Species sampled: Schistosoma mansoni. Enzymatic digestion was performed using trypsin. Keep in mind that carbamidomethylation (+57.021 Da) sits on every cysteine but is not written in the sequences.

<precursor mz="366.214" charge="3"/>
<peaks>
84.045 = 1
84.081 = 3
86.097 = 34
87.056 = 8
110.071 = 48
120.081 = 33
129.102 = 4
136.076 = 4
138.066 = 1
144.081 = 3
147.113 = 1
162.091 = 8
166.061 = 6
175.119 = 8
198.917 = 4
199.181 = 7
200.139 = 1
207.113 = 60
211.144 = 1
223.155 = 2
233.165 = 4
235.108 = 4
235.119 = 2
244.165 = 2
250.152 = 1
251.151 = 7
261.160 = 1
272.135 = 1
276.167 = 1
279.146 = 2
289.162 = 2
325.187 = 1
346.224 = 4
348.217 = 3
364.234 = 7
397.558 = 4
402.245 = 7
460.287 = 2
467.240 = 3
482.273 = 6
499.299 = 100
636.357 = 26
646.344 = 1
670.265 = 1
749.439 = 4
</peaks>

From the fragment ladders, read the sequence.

Precursor m/z 366.214, charge 3+, neutral mass 1095.620 Da.

We read the y series from the C-terminus, starting from water plus a proton (19.018):
y1 175.119: +156.101 = R
y2 289.162: +114.043 = N
y3 402.245: +113.083 = L/I
y4 499.299: +97.054 = P
y5 636.357: +137.058 = H
y6 749.439: +113.082 = L/I
Remaining mass between the last y ion and MH+: 347.19 = a gap, not read here

Together the steps give {347.19}LHPLNR, with each open stretch written as its mass. L = Leu or Ile.

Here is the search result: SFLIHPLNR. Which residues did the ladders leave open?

SFL weighs 347.185, for the gap of 347.19.
Calculated mass 1095.619 Da; observed 1095.620 Da.

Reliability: 99%
Peak assignments: immonium L/I 86.097; immonium N 87.056; immonium H 110.071; immonium F 120.081; y1 175.119; a2 207.113; internal-PL 211.144; internal-IH-CO 223.155; internal-FL-CO 233.165; b2 235.108; internal-HP 235.119; y4(2+) 250.152; internal-IH 251.151; internal-FL 261.160; y2-NH3 272.135; y2 289.162; internal-PLN 325.187; internal-LIH 364.234; y3 402.245; y4-NH3 482.273; y4 499.299; y5 636.357; y6 749.439